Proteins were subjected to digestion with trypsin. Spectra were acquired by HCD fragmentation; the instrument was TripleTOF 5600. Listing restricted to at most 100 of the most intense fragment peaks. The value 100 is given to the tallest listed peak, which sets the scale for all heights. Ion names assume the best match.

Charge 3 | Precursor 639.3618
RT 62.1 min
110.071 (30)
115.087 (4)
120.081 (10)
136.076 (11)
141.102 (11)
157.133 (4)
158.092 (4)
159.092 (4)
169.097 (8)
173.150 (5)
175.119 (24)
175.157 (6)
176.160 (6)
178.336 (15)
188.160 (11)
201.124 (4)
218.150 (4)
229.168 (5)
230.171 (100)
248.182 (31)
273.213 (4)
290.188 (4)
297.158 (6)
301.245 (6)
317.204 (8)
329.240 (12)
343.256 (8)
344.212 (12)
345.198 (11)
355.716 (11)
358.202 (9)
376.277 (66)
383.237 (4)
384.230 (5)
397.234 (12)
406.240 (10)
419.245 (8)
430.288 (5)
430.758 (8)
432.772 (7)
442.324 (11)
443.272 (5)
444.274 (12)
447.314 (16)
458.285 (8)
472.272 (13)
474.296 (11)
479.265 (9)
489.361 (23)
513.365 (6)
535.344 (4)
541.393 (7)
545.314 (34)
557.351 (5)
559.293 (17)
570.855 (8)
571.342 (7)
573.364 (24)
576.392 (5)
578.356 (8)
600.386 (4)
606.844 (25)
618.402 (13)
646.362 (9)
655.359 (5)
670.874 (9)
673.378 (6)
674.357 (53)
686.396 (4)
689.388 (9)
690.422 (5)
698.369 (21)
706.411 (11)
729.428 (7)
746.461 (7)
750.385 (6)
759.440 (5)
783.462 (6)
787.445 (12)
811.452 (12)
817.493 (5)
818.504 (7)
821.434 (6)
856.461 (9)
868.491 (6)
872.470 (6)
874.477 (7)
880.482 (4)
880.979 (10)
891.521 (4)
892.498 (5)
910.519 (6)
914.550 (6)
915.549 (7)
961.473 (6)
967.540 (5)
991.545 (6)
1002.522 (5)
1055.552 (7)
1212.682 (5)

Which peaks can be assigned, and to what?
[(376.277, "y1"), (489.361, "y2"), (618.402, "y3"), (746.461, "y4"), (817.493, "y5"), (914.550, "y6"), (686.396, "y10^2"), (317.204, "b1"), (430.288, "b2"), (545.314, "b3"), (674.357, "b4"), (787.445, "b5"), (874.477, "b6"), (1002.522, "b7"), (600.386, "y3-H2O"), (729.428, "y4-NH3"), (856.461, "b6-H2O"), (646.362, "a4"), (297.158, "internal QPA"), (230.171, "intact tag"), (915.549, "y6+i")]

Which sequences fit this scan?
1. [+229.1629]-SLDEISQPAQELK[+229.1629]	0.99
Probably mixed in: [+229.1629]-DVDRIVGLDQMAK[+229.1629]/3 at m/z 640.03, with y2 447.314, b3 559.293, y3 578.356, y4 706.411, y7 991.545, b9 1212.682